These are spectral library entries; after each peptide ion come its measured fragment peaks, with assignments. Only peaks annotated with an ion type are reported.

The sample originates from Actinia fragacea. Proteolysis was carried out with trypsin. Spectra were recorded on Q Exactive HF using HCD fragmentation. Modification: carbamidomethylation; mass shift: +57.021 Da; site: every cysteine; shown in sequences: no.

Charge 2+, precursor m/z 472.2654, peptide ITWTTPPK
129.102 799 y(1)-H2O; 130.086 361 y(1)-NH3
147.112 891 y(1); 159.091 295 imm. W
187.143 438 a(2); 215.138 338 b(2)
244.165 192 y(2); 341.217 1000 y(3)
442.267 167 y(4); 729.392 441 y(6)
830.442 354 y(7)
Confidence: secure, 99%

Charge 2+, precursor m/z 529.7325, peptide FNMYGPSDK
104.053 78 imm. M; 120.081 1000 imm. F
129.102 232 y(1)-H2O; 130.086 90 y(1)-NH3
136.075 344 imm. Y; 147.112 126 y(1)
155.081 66 GP internal; 234.123 74 a(2)
245.091 138 b(2)-NH3; 262.117 419 b(2)
357.139 65 GPSD internal; 376.131 63 b(3)-NH3
446.222 214 y(4); 503.244 549 y(5)
666.306 344 y(6); 797.347 317 y(7)
911.387 121 y(8)
Confidence: secure, 99%

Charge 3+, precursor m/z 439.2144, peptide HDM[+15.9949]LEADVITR
102.055 859 imm. E; 110.071 399 imm. H
175.118 1000 y(1); 276.166 356 y(2)
389.249 824 y(3); 400.126 405 b(3)
488.317 402 y(4); 513.211 469 b(4)
603.343 410 y(5); 642.252 220 b(5)
674.381 366 y(6); 828.314 292 b(7)
Confidence: secure, 98%